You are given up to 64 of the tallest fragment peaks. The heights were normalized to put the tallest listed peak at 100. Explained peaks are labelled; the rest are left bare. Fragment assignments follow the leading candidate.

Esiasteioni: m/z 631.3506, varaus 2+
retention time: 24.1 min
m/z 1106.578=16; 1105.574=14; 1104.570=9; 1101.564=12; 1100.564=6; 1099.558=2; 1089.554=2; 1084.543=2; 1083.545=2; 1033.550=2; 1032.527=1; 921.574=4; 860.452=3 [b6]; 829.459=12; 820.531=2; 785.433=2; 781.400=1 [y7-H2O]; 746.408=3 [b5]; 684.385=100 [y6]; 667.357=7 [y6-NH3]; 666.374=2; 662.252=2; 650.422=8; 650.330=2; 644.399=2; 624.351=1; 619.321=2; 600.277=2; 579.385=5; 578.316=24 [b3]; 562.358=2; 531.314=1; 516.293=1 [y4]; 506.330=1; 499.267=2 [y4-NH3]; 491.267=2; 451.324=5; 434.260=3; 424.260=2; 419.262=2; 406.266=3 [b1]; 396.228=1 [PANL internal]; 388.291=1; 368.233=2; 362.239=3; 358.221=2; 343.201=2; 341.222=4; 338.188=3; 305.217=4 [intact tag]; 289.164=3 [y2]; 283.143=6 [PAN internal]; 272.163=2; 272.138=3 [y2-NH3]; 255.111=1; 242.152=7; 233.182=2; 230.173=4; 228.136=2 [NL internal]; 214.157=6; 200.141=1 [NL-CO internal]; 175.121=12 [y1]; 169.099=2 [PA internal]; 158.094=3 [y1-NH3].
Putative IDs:
1. (+304.21)-TGDPANLNR, probability 99%
Mods: a TMTpro tag on the N-terminus
Elemental formula: C46[13C]7H89N15[15N]2O18
Theoretical neutral mass: 1260.6747 Da
Matched intensity: 51%
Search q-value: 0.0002
Observed mass: 1260.687 Da
Residues whose order the peaks leave open: G2-D3, P4-A5

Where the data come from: Taxonomy: Mus musculus. Experimental condition: run type: fraction series; material: neocortex; fraction: basic pH fraction 42. Peptides were generated by digestion with trypsin. Instrument used: Orbitrap Exploris 480. Fragmentation used: HCD.